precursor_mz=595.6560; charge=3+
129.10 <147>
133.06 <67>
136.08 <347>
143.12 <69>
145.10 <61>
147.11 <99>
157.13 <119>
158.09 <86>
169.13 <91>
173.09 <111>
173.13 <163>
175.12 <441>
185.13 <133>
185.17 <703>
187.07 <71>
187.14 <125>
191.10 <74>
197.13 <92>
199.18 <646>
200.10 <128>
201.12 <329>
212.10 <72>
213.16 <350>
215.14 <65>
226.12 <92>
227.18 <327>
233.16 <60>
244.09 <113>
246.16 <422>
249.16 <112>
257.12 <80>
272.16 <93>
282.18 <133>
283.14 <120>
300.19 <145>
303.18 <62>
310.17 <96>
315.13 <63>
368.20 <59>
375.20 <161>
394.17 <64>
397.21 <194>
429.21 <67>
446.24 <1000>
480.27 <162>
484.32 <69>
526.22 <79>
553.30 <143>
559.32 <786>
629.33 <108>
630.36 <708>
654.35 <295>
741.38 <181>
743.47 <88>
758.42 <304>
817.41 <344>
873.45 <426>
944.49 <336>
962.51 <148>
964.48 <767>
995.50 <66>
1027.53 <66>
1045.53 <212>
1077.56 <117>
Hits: {"VLSLAQQTADQAIAEAR": "99%"}
PTMs: none | Backbone bonds with an ion: 13 of 16 | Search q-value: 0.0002 | Taxon: Streptomyces rimosus | Precursor neutral mass: 1783.946 Da | Stretches of unproven order: V1-L2, L4-A5
Assigned peaks: 446.24 y4 | 559.32 y5 | 630.36 y6 | 185.17 a2 | 175.12 y1 | 873.45 y8 | 246.16 y2 | 213.16 b2 | 944.49 y9 | 201.12 LS internal | 758.42 y7 | 1045.53 y10 | 173.13 LS-CO internal | 375.20 y3 | 300.19 b3 | 282.18 b3-H2O | 185.13 LA internal | 200.10 AQ internal | 157.13 LA-CO internal | 244.09 DQ internal | 173.09 TA internal | 272.16 SLA internal | 158.09 y1-NH3 | 257.12 QQ internal | 187.07 AD internal | 484.32 b5 | 429.21 y4-NH3 | 315.13 ADQ internal | 145.10 TA-CO internal

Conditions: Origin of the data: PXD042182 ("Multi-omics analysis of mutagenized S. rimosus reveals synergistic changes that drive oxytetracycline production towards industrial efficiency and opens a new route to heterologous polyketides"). Taxonomy: Streptomyces rimosus subsp. rimosus. Sample conditions: material: cells. The digesting enzyme was trypsin. Spectrometer: Q Exactive HF. Where isotope peaks gave a fragment's charge, it was converted to its singly charged m/z.